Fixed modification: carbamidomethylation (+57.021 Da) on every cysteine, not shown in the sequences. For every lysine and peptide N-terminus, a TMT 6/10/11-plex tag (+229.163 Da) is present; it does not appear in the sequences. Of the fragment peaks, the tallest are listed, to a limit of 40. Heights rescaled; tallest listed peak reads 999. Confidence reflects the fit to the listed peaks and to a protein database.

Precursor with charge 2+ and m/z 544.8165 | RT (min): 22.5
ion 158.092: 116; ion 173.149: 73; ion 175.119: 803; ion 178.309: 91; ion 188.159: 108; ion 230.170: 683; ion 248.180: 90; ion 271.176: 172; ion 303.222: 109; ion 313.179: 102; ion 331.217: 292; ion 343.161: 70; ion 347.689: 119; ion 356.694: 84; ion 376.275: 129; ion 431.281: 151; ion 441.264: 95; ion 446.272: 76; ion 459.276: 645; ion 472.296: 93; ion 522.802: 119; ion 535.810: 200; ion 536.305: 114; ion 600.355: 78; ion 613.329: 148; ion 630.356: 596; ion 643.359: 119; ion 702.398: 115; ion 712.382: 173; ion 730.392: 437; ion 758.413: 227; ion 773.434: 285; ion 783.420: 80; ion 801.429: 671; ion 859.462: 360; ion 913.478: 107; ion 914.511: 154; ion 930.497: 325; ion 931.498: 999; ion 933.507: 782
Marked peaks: 175.119 (y1 +R); 446.272 (y4 +SAL); 630.356 (y6 +PS); 758.413 (y7 +Q); 331.217 (b1 +T); 459.276 (b2 +Q); 643.359 (b4 +PS); 730.392 (b5 +S); 801.429 (b6 +A); 914.511 (b7 +L); 158.092 (y1-NH3); 271.176 (y2-NH3); 613.329 (y6-NH3); 441.264 (b2-H2O); 712.382 (b5-H2O); 783.420 (b6-H2O); 303.222 (a1); 431.281 (a2); 702.398 (a5); 773.434 (a6); 535.810 (precursor-H2O²⁺); 536.305 (precursor-NH3²⁺); 343.161 (PSSA internal); 230.170 (whole tag)
Top candidate: TQPSSALR [confident, 99%]
Modified residues: only the fixed ones; Calculated monoisotopic mass: 1087.6189 Da; Cleavages seen: 6 of 7; Precursor neutral mass: 1087.618 Da; Residues the ladder does not order: P3-S4

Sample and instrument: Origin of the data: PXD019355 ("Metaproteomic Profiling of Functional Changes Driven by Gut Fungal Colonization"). Origin (species): Mus musculus. Recorded for this sample: material: jejunal tissue. Proteins were digested with trypsin. Precursors were fragmented using HCD; instrument: Orbitrap Fusion Lumos.